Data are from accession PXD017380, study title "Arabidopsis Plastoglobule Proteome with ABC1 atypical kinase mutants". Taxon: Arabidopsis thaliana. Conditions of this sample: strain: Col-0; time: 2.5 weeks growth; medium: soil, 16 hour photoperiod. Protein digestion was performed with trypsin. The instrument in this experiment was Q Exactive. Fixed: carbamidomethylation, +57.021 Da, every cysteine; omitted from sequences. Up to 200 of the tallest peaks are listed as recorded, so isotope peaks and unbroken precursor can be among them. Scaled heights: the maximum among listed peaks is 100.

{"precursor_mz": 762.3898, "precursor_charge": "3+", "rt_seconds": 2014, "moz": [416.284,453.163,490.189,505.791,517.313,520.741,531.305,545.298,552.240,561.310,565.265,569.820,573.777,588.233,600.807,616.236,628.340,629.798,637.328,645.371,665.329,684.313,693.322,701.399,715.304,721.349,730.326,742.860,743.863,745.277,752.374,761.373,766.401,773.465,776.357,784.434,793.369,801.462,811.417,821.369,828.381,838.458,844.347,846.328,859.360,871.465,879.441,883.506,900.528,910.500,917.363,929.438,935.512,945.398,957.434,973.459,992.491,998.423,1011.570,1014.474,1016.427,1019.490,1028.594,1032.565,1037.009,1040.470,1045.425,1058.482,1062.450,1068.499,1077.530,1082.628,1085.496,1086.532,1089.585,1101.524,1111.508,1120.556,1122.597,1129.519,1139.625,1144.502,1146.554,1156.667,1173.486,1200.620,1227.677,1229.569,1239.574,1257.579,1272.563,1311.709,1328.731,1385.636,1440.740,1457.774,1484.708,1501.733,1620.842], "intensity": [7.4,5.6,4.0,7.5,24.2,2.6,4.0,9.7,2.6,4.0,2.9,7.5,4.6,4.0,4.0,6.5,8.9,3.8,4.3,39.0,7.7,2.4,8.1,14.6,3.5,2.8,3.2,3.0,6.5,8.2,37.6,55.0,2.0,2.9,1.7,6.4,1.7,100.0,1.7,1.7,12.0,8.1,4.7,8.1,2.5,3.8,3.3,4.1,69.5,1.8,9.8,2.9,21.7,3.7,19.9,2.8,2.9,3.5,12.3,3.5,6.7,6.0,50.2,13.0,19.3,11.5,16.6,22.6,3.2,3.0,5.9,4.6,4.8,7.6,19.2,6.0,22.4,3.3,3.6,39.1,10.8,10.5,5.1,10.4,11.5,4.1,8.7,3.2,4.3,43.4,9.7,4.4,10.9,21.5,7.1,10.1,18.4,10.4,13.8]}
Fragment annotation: y4 (517.313), y5 +Q (645.371), y6 +K[Formyl] (801.462), y7 +V (900.528), y8 +Q (1028.594), y10 +AQ (1227.677), y11 +T (1328.731), y12 +E (1457.774), y13 +Y (1620.842), y14++ +H (879.441), y17++ +GEE (1037.009), y18++ +V (1086.532), b6 (665.329), b7 +Y (828.381), b8 +E (957.434), b9 +T (1058.482), b10 +A (1129.519), b10++ (565.265), b11 +Q (1257.579), b12 +Q (1385.636), b12++ (693.322), b13 +V (1484.708), b13++ (742.860), y5-NH3 (628.340), y6-NH3 (784.434), y7-NH3 (883.506), y8-NH3 (1011.570), y8-H2O++ (505.791), y9-NH3 (1139.625), y9-H2O++ (569.820), y11-NH3 (1311.709), y12-NH3 (1440.740), y18-H2O++ (1077.530), b9-H2O (1040.470), b9-H2O++ (520.741), b10-H2O (1111.508), b11-H2O (1239.574), b12-H2O++ (684.313), a6 (637.328), a8 (929.438), a10 (1101.524)
Putative peptide: IVGEEHYETAQQVK[Formyl]QTLQR
Reliability: 90%
Elemental formula: C98H157N29O34 | Theoretical neutral mass: 2284.1448 Da | Error: +1.2 ppm | Share of listed intensity explained: 62% | Cleavages seen: 13 of 18 | Protein match: ATP synthase subunit beta, chloroplastic (atpB, P19366) | Taxon: Arabidopsis thaliana | Precursor neutral mass: 2284.148 Da